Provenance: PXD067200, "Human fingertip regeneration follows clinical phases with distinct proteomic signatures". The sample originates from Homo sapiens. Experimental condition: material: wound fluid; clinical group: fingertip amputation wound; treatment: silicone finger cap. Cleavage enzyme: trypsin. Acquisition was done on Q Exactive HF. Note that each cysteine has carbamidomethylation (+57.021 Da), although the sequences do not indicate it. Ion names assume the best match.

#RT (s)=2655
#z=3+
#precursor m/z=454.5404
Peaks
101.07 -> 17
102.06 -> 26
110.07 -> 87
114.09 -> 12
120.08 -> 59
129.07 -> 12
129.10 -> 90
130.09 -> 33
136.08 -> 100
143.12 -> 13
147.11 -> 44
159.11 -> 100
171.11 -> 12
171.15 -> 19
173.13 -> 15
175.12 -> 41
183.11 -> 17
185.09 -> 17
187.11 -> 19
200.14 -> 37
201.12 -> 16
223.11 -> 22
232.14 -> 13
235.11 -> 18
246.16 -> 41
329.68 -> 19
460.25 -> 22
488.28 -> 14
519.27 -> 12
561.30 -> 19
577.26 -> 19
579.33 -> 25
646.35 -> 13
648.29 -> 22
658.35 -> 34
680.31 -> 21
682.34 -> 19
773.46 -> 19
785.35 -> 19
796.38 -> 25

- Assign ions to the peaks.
  175.12  y1 +R
246.16  y2 +A
648.29  y6
187.11  b2 +SV
577.26  b5 +DFQ
785.35  b7 +HA
159.11  a2
101.07  Q immonium
102.06  E immonium
110.07  H immonium
120.08  F immonium

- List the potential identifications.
  SVDFQHASEDAR
Reliability: high
Alternatives: nothing close

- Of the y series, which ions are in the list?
  y1, y2 and y6.

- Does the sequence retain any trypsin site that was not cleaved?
  Count: 0.